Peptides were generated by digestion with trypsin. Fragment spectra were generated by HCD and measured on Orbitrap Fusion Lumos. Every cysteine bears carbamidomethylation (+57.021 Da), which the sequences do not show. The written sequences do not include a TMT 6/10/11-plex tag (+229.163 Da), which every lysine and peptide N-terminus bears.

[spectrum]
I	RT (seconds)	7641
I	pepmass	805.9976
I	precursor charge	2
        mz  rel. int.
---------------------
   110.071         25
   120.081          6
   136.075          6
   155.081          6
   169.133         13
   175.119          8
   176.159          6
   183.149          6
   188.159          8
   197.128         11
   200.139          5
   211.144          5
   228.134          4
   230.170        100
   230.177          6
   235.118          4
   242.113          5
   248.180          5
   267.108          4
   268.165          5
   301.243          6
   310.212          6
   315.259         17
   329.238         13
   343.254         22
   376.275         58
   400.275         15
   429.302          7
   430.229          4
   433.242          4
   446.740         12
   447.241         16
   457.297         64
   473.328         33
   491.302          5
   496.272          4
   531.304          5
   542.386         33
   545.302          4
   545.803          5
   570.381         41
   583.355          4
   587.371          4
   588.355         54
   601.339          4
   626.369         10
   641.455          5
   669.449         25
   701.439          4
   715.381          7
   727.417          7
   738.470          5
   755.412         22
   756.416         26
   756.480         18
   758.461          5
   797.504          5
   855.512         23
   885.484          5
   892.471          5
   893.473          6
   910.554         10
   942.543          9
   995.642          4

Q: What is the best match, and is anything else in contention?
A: LNIVSPGLPDK
Match probability: 99%

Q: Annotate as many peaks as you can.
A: 155.081 (internal PG) | 183.149 (internal LP-CO) | 200.139 (internal NI-CO) | 211.144 (internal LP) | 228.134 (internal NI) | 230.170 (cleaved tag) | 242.113 (internal SPG) | 268.165 (internal PGL) | 315.259 (a1) | 343.254 (b1) | 376.275 (y1) | 429.302 (a2) | 457.297 (b2) | 491.302 (y2) | 542.386 (a3) | 570.381 (b3) | 588.355 (y3) | 641.455 (a4) | 669.449 (b4) | 701.439 (y4) | 738.470 (b5-H2O) | 756.480 (b5) | 758.461 (y5) | 855.512 (y6) | 910.554 (b7) | 942.543 (y7)
Apparently also in the isolation window: VAPEEHPVLLTEAPLNPK (3+), giving 400.275 (b2) | 473.328 (y2) | 587.371 (y3) | 626.369 (b4) | 755.412 (b5) | 797.504 (y5) | 892.471 (b6)